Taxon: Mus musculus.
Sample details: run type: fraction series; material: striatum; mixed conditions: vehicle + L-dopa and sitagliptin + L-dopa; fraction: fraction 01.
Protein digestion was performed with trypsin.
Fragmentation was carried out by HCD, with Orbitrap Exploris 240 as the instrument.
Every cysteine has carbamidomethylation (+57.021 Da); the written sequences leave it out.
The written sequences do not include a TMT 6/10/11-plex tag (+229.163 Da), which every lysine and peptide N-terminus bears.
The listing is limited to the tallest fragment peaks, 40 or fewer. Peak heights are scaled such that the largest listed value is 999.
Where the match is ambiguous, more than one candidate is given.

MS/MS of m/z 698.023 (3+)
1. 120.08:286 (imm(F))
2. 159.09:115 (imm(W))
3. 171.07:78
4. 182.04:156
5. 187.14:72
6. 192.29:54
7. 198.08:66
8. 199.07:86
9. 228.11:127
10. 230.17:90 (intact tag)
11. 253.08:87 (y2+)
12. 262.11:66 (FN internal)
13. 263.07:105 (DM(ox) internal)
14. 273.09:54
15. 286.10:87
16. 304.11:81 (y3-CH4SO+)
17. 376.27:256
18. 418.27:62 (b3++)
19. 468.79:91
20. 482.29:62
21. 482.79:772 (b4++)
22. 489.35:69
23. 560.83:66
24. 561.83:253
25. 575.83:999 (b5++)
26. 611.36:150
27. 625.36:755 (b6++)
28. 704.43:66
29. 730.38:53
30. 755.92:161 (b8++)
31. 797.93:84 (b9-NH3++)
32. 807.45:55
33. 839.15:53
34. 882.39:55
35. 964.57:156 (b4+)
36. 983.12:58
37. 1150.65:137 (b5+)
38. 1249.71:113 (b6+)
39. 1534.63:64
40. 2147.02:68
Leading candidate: KFTEWVFNTIDM(ox)S, 99%
Theoretical neutral mass: 2091.0753 Da; Intensity explained: 65%; Bond coverage: 6 of 12; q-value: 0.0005; Protein match: Signal-induced proliferation-associated 1-like protein 1 (Sipa1l1, Q8C0T5); Position in protein: 1770-1782; Species: Mus musculus; Measured neutral mass: 2091.047 Da